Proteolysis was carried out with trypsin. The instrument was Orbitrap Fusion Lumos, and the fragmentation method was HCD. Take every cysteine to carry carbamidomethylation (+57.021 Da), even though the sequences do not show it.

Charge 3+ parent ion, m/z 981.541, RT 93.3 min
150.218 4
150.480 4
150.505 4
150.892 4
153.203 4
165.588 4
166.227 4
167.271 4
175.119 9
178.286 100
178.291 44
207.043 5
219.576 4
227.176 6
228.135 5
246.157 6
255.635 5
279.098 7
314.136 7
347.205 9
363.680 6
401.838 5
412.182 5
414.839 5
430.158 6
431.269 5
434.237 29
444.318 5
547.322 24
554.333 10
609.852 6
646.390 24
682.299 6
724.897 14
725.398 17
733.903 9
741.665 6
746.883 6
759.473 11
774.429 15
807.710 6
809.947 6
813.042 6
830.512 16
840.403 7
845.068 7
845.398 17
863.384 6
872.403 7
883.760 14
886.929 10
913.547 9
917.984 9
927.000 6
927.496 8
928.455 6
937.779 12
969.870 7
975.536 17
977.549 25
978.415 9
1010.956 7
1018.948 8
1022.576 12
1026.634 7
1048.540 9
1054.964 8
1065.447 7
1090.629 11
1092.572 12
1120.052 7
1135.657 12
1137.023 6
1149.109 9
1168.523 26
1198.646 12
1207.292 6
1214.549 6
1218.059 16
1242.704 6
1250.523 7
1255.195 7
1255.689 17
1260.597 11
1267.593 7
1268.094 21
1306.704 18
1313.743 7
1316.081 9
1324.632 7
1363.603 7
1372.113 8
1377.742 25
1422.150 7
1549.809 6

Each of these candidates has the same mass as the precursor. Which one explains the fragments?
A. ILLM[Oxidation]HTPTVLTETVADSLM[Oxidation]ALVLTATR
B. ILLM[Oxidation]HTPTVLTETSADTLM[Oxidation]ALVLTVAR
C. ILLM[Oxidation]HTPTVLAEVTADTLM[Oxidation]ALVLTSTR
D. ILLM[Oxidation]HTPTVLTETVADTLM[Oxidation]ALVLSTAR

Candidate D, ILLM[Oxidation]HTPTVLTETVADTLM[Oxidation]ALVLSTAR. A count of matched b and y ions gives 9 for A, 7 for B, 5 for C and 22 for D.

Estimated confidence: 99%
Peak assignments: y1 = 175.119, b2 = 227.176, y2 = 246.157, y3 = 347.205, y4 = 434.237, y5 = 547.322, b11-H2O++ = 609.852, y6 = 646.390, b13-H2O++ = 724.897, b6 = 725.398, b13++ = 733.903, y7 = 759.473, b14-H2O++ = 774.429, b15-H2O++ = 809.947, y8 = 830.512, y9-CH4SO = 913.547, b17-H2O++ = 917.984, b17++ = 927.000, b17++ isotope = 927.496, precursor-H2O+++ = 975.536, y9 = 977.549, b9 = 1022.576, y10-CH4SO = 1026.634, y10 = 1090.629, b20++ = 1092.572, b10 = 1135.657, b21++ = 1149.109, b22++ = 1198.646, y12-CH4SO = 1242.704, b23++ = 1255.195, b23++ isotope = 1255.689, y12 = 1306.704, y13-CH4SO = 1313.743, y13 = 1377.742